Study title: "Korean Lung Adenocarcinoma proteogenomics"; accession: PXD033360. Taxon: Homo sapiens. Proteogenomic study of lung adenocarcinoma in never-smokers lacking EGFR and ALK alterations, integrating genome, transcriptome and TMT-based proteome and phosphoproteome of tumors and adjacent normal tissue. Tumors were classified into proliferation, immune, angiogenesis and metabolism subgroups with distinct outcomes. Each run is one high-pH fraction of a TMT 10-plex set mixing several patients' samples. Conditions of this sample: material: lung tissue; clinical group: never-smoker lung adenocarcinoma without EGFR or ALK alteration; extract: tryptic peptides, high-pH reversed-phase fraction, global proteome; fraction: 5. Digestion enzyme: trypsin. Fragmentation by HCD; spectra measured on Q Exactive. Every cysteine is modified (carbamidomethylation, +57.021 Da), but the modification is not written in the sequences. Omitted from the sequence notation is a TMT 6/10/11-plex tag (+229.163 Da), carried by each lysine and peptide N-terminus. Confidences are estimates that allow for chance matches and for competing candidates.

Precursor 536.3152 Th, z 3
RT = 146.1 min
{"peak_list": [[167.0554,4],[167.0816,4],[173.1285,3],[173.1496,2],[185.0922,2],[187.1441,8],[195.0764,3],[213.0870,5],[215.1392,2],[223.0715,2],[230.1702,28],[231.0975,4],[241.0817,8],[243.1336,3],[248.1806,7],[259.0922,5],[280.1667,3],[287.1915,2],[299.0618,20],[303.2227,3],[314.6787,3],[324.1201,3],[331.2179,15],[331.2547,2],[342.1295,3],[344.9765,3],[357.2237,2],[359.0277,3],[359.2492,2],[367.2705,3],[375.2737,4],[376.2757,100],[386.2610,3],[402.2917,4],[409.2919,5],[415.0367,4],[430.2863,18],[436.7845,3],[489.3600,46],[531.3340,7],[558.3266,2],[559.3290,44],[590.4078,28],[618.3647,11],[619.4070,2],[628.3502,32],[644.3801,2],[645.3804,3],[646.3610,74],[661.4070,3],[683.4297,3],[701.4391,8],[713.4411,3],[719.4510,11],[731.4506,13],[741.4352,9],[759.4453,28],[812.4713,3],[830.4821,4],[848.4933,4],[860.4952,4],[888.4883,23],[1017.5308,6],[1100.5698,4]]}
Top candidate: TVESLEETLK, high, 99%
PTMs: only the fixed ones; Calculated mass: 1605.9231 Da; Error: +0.4 ppm; Cleavages seen: 9 of 9; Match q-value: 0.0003; Protein: Prostaglandin reductase 1 (PTGR1, Q14914); Residues: 195-204; Observed mass: 1605.924 Da; Order taken from the database: none
Peaks accounted for: [(187.1441, "TL-28 internal"), (213.0870, "ET-18 internal"), (215.1392, "TL internal"), (230.1702, "whole tag"), (231.0975, "ET internal"), (241.0817, "EE-18 internal"), (243.1336, "LE internal"), (259.0922, "EE internal"), (287.1915, "y3-17^2+"), (303.2227, "a1"), (331.2179, "b1"), (359.2492, "y1-17"), (376.2757, "y1"), (402.2917, "a2"), (430.2863, "b2"), (489.3600, "y2"), (531.3340, "a3"), (559.3290, "b3"), (590.4078, "y3"), (618.3647, "a4"), (628.3502, "b4-18"), (646.3610, "b4"), (701.4391, "y4-18"), (719.4510, "y4"), (731.4506, "a5"), (741.4352, "b5-18"), (759.4453, "b5"), (830.4821, "y5-18"), (848.4933, "y5"), (860.4952, "a6"), (888.4883, "b6"), (1017.5308, "b7"), (1100.5698, "b8-18")]